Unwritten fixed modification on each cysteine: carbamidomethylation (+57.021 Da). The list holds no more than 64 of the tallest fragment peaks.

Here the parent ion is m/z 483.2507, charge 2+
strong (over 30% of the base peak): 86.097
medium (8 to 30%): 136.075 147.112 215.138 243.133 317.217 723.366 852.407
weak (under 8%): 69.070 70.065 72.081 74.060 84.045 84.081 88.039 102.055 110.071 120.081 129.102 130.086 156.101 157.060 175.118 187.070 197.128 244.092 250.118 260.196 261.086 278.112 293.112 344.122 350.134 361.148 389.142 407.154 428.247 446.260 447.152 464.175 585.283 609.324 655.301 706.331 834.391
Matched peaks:
  147.112 y1 +K
  260.196 y2 +I
  317.217 y3 +G
  446.260 y4 +E
  609.324 y5 +Y
  723.366 y6 +N
  852.407 y7 +E
  243.133 b2 +IE
  129.102 y1-H2O
  130.086 y1-NH3
  428.247 y4-H2O
  834.391 y7-H2O
  215.138 a2
  187.070 int EG
  244.092 int EN
  250.118 int NY-CO
  278.112 int NY
  293.112 int YE
  350.134 int YEG
  389.142 int ENY-H2O
  407.154 int ENY
  464.175 int NYEG
  84.045 immonium E-H2O
  84.081 immonium K-NH3
  86.097 immonium L/I
  102.055 immonium E
  136.075 immonium Y
Best hit: IENYEGIK 99%
Chemical formula: C43H68N10O15; Error: +0.3 ppm; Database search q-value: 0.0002; Protein: Pyruvate kinase (MEDL_68275, A0A8S3VRA1); Position in protein: 256-263; Protein's organism: Mytilus edulis; Residues whose order the peaks leave open: none

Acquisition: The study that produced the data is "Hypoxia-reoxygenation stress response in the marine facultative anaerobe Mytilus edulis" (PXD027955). Sample origin: Mytilus edulis. Recorded for this sample: material: digestive gland mitochondria; extract: phosphoprotein enrichment; treatment: hypoxia-reoxygenation (10 min anoxia, 15 min reoxygenation). Proteolysis: trypsin. Instrument of acquisition: Q Exactive.